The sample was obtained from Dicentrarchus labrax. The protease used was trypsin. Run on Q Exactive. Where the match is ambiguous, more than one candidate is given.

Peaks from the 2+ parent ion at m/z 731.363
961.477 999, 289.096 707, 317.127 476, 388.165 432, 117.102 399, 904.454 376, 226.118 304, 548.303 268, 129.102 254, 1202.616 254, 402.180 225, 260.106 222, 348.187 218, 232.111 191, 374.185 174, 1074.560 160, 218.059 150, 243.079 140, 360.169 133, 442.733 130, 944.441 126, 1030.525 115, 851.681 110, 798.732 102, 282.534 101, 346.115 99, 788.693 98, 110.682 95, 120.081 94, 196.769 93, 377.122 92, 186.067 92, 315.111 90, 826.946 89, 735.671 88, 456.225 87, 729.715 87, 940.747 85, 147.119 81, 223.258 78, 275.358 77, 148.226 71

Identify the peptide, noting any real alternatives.
VC(+57.02)GAIGPC(+57.02)VSLNSK, probability 0.99

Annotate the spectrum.
129.102 → y1-H2O
218.059 → int(C(+57.02)G)
232.111 → a2
260.106 → b2
289.096 → int(C(+57.02)GA)
315.111 → int(GPC(+57.02))
317.127 → b3
348.187 → y3
360.169 → a4
388.165 → b4
402.180 → int(C(+57.02)GAI)
548.303 → y5
904.454 → y8
944.441 → y9-NH3
961.477 → y9
1074.560 → y10
1202.616 → y12